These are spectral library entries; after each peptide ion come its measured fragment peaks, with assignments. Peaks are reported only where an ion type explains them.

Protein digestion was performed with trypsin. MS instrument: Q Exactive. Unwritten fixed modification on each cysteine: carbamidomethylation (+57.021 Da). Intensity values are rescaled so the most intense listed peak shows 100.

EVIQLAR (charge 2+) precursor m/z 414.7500
72.081 = 12% "immonium V"
84.045 = 5% "immonium E-H2O"
86.097 = 100% "immonium L/I"
101.071 = 10% "immonium Q"
102.055 = 5% "a1"
175.119 = 17% "y1"
201.124 = 45% "a2"
211.108 = 8% "b2-H2O"
214.155 = 3% "int. IQ-CO"
229.118 = 15% "b2"
242.150 = 14% "int. IQ"
246.156 = 19% "y2"
292.181 = 3% "y5-NH3++"
300.695 = 7% "y5++"
324.192 = 6% "b3-H2O"
341.221 = 3% "int. VIQ"
342.215 = 3% "y3-NH3"
359.240 = 38% "y3"
469.289 = 5% "y4-H2O"
470.273 = 17% "y4-NH3"
487.300 = 56% "y4"
600.384 = 43% "y5"
Match confidence: very high

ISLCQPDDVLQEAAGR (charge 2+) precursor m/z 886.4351
133.043 = 4% "immonium C(cam)"
175.120 = 10% "y1"
201.125 = 10% "b2"
296.198 = 5% "b3-H2O"
402.182 = 6% "int. LCQ"
503.262 = 6% "y5"
631.326 = 4% "y6"
640.821 = 5% "y12-H2O++"
744.408 = 6% "y7"
843.473 = 4% "y8"
958.499 = 5% "y9"
1170.579 = 100% "y11"
1281.630 = 11% "y12-NH3"
1298.641 = 10% "y12"
1458.673 = 4% "y13"
Match confidence: very high